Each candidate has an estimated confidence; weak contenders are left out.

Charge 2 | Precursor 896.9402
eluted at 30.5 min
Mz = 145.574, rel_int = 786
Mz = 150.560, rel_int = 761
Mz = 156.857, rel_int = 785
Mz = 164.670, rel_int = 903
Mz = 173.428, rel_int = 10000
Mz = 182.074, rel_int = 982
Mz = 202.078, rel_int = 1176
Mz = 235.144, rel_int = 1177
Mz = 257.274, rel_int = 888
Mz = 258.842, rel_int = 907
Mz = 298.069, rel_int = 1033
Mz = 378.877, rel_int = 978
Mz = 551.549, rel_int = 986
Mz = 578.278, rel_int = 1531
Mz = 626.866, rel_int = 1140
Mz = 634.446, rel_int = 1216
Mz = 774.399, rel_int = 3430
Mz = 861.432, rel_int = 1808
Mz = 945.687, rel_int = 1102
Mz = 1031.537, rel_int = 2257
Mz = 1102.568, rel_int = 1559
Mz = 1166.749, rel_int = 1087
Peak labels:
  578.278 y5
  774.399 y7
  861.432 y8
  1031.537 y10
  1102.568 y11
  235.144 a2
Best match: VYAENNAGLSPVSEQSK [good, 90%]
PTMs: none
Theoretical neutral mass: 1791.8639 Da
Backbone bonds with an ion: 5 of 16

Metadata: Proteins were digested with trypsin. Fragmentation was carried out by HCD, with Orbitrap Fusion as the instrument.